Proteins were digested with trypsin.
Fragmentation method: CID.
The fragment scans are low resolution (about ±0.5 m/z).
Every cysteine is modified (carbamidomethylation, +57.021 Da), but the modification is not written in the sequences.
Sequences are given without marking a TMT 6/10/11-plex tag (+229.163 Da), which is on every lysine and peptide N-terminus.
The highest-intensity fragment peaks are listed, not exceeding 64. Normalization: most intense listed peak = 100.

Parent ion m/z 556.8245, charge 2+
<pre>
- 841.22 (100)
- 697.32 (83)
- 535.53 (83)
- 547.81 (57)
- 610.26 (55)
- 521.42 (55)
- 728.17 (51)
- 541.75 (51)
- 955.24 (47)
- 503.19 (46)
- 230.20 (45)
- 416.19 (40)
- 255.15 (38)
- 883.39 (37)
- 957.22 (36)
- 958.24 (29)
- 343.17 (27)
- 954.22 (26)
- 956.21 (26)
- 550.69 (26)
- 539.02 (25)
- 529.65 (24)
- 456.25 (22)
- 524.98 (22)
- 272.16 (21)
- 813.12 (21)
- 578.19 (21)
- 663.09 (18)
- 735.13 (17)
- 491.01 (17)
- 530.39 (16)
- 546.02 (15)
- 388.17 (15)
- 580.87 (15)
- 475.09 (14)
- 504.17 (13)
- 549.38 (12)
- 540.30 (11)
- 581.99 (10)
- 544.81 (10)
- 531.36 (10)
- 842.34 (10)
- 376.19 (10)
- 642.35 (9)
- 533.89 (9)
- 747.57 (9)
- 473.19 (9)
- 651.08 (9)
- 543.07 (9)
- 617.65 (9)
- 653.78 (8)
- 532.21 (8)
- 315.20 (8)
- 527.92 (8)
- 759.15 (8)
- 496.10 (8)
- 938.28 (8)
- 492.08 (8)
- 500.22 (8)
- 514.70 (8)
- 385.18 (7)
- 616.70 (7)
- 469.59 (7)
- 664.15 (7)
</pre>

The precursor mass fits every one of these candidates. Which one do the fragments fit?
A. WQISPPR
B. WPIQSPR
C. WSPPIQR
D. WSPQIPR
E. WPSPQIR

D fits best.

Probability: 90%
Marked peaks:
y6	697.32
precursor-18^2	547.81
y5	610.26
b4	728.17
b2	503.19
b1	416.19
y2	272.16
a1	388.17
b2 isotope	504.17
y4-17	496.10
y3	385.18